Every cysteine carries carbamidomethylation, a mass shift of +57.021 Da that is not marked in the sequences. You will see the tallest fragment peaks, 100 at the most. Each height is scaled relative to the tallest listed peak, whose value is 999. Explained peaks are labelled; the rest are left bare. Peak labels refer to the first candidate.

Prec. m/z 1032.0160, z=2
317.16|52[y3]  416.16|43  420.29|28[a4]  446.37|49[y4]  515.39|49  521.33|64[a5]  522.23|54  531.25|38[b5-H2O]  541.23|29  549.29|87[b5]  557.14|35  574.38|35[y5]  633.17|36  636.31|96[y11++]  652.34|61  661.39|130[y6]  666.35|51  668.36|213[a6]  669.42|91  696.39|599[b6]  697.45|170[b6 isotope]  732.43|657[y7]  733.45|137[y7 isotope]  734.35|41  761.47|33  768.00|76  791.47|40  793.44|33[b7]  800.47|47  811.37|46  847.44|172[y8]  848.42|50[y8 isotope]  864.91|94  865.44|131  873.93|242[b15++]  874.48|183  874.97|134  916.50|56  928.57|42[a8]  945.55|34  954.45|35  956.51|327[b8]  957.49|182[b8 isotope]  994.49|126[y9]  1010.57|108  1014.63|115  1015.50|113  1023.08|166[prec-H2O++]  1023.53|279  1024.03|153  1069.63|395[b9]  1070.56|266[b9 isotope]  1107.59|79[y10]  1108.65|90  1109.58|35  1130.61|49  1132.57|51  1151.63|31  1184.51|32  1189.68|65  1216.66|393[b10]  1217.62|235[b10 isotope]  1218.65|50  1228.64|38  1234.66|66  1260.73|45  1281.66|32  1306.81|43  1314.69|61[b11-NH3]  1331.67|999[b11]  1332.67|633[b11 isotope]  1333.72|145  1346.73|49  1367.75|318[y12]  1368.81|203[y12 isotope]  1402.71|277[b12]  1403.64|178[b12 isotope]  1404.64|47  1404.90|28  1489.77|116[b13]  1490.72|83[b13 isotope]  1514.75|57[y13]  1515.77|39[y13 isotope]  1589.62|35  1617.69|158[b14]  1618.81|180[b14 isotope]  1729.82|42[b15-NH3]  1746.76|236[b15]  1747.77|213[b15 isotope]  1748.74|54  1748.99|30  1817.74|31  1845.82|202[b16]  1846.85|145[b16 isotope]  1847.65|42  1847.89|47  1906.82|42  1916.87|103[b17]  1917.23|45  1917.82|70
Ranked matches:
1) RAGYTFPYLFDASQEVAK 99%
Error: +0.7 ppm | Explained intensity: 73% | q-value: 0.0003 | Measured neutral mass: 2062.017 Da

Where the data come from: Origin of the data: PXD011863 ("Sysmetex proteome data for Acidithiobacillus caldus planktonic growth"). The biological material was derived from Acidithiobacillus caldus. Proteins were subjected to digestion with trypsin. These spectra were measured on LTQ Orbitrap Elite. Fragments were measured at unit resolution, so match them within 0.5 m/z.